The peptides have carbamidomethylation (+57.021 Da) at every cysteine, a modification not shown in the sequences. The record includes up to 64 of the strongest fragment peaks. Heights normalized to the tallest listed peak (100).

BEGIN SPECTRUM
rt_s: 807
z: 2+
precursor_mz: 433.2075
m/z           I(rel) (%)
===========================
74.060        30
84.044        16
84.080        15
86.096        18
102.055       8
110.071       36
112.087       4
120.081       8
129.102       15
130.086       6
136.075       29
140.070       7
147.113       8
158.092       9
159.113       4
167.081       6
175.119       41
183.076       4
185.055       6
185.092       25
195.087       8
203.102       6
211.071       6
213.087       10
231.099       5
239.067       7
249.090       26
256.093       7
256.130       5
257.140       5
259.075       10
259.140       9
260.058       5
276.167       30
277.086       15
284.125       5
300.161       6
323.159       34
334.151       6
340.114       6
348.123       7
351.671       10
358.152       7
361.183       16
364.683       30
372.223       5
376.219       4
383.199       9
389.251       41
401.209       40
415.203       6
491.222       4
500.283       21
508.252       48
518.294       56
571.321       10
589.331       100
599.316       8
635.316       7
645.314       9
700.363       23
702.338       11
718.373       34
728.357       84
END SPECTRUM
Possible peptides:
1. M[Oxidation]EAELTR [99%]
Intensity explained: 52%; Cleavages seen: 6 of 6; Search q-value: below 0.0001; Protein match: Ribosomal protein RPL3 (RPL3, A0A125YQV2); Species: Toxoplasma gondii; Order not fixed by the main ion series: none
Fragment assignments: Imm-T = 74.060; Imm-E-H2O = 84.044; Imm-L/I = 86.096; Imm-E = 102.055; Imm-R-NH3 = 112.087; y1-NH3 = 158.092; y1 = 175.119; b2-CH4SO = 213.087; a2 = 249.090; b2-H2O = 259.075; y2-NH3 = 259.140; y2 = 276.167; b2 = 277.086; b3-CH4SO = 284.125; b3 = 348.123; y3-NH3 = 372.223; y3 = 389.251; prec-CH4SO(2+) = 401.209; y4-H2O = 500.283; y4 = 518.294; y5-H2O = 571.321; y5 = 589.331; y6-H2O = 700.363; y6 = 718.373

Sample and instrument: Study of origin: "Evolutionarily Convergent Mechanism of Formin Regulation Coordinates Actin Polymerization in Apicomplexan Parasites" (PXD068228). Sample source (organism): Toxoplasma gondii ME49. Recorded for this sample: strain: ME49; extract: in-gel tryptic digest. The peptides come from proteins digested with trypsin. Data acquired on Orbitrap Eclipse.